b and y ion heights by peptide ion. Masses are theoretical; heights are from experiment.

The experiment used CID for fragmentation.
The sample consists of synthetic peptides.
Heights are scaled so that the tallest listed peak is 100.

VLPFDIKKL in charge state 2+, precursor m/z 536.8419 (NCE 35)
213.160	5	b2
260.197	1	y2
430.766	100	y7++
471.295	2	b8++
487.308	3	y8++
501.376	2	y4
616.403	2	y5
763.471	1	y6
860.524	24	y7

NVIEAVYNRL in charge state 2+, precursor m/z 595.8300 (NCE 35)
214.119	11	b2
288.203	3	y2
327.203	17	b3
402.246	16	y3
456.245	10	b4
489.274	9	y8++
527.282	14	b5
530.283	100	b9++
565.309	42	y4
626.351	21	b6
664.378	18	y5
735.415	22	y6
789.414	8	b7
864.457	29	y7
903.457	2	b8
977.541	34	y8
1059.558	2	b9

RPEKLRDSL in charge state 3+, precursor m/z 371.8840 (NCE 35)
132.102	9	y1
219.134	15	y2
254.161	29	b2
302.177	7	y5++
312.695	7	b5++
334.161	75	y3
366.224	100	y6++
383.204	12	b3
390.746	6	b6++
430.745	4	y7++
448.259	50	b7++
479.272	8	y8++
490.262	14	y4
491.775	30	b8++
511.299	12	b4
603.346	20	y5
731.441	1	y6

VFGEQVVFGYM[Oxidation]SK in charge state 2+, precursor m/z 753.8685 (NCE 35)
234.145	4	y2
247.144	9	b2
304.166	3	b3
374.670	2	y6++
381.180	25	y3
424.205	2	y7++
433.208	10	b4
473.739	1	y8++
537.768	10	y9++
544.244	26	y4
561.267	21	b5
601.265	87	y5
602.289	38	y10++
630.800	17	y11++
660.335	58	b6
704.334	24	y12++
748.333	56	y6
759.404	5	b7
847.402	100	y7
906.472	49	b8
946.470	41	y8
963.493	16	b9
1074.529	26	y9
1126.557	17	b10
1203.571	3	y10
1260.593	30	y11
1273.592	7	b11
1360.624	6	b12

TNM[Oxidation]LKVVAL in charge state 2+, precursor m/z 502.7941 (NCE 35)
203.139	48	y2
216.098	12	b2
302.207	8	y3
302.660	2	b5++
352.194	2	b6++
363.133	10	b3
395.249	11	y7++
401.276	16	y4
437.247	90	b8++
452.270	4	y8++
476.217	23	b4
529.371	13	y5
604.312	7	b5
642.455	19	y6
703.381	23	b6
789.490	28	y7
802.449	100	b7
873.486	58	b8

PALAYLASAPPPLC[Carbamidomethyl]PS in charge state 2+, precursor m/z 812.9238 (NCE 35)
363.133	3	y3
516.282	2	b5
629.366	6	b6
670.323	4	y6
700.403	7	b7
767.376	100	y7
787.435	7	b8
838.413	8	y8
858.472	53	b9
925.445	6	y9
955.525	2	b10
996.482	7	y10
1109.566	3	y11
1262.714	6	b13
1422.745	21	b14

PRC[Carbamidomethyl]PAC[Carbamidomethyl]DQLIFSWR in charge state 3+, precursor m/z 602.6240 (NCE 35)
254.161	6	b2
291.644	1	b5++
354.695	6	y5++
361.198	10	y2
371.660	5	b6++
414.192	6	b3
429.173	29	b7++
448.230	23	y3
475.266	3	y7++
493.203	44	b8++
511.245	1	b4
532.780	2	y8++
549.745	71	b9++
582.282	11	b5
595.299	100	y4
606.287	1	b10++
679.821	13	b11++
696.840	4	y11++
708.383	78	y5
723.337	7	b12++
742.312	6	b6
776.855	8	y12++
816.377	3	b13++
821.467	22	y6
854.906	1	y13++
857.339	6	b7
949.525	7	y7
985.398	7	b8
1064.552	2	y8
1098.482	8	b9

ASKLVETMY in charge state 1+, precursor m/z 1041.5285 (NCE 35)
400.255	7	b4
499.324	18	b5
628.366	28	b6
642.280	2	y5
729.414	24	b7
755.364	2	y6
860.455	100	b8
883.459	10	y7

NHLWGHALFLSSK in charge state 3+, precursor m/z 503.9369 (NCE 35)
234.145	2	y2
252.109	20	b2
321.177	3	y3
347.710	4	y6++
365.193	25	b3
373.180	46	b6++
408.699	38	b7++
434.261	5	y4
451.758	9	y8++
465.241	10	b8++
480.269	12	y9++
538.775	10	b9++
551.273	1	b4
573.309	33	y10++
581.329	31	y5
595.317	8	b10++
608.294	7	b5
629.851	100	y11++
638.833	4	b11++
682.349	2	b12++
694.413	37	y6
698.380	2	y12++
745.353	2	b6
765.451	38	y7
959.531	3	y9

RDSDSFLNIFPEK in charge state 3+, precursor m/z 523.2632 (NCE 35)
260.642	2	y4++
276.155	7	y2
317.184	6	y5++
354.651	13	b6++
359.167	1	b3
373.208	95	y3
374.205	52	y6++
411.193	96	b7++
430.747	28	y7++
468.215	42	b8++
474.194	8	b4
504.282	8	y8++
547.798	1	y9++
561.226	17	b5
598.291	67	b10++
633.361	40	y5
646.817	5	b11++
708.295	100	b6
711.338	19	b12++
747.404	95	y6
821.379	30	b7
860.488	10	y7
935.422	42	b8
1048.506	5	b9

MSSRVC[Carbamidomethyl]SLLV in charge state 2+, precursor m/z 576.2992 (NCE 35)
231.170	10	y2
431.286	3	y4
461.218	21	b8++
510.779	1	y9++
517.760	100	b9++
561.281	4	b5
591.317	2	y5
721.312	8	b6
808.344	3	b7
921.428	31	b8
933.519	2	y8
1020.551	1	y9
1034.512	6	b9

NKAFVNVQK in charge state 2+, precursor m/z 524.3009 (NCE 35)
243.145	22	b2
244.645	6	y4++
275.171	4	y2
314.182	17	b3
367.713	1	y6++
374.240	5	y3
387.219	3	b7++
403.232	41	y7++
451.248	4	b8++
461.251	15	b4
467.279	23	y8++
488.283	15	y4
560.319	6	b5
587.351	19	y5
674.362	3	b6
734.420	55	y6
773.430	6	b7
805.457	100	y7
901.489	13	b8

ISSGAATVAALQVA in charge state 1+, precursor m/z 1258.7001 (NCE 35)
671.409	2	y7
687.367	3	b8
758.404	3	b9
772.456	1	y8
829.441	12	b10
843.493	2	y9
914.531	2	y10
942.525	16	b11
971.552	3	y11
1070.584	38	b12
1169.652	100	b13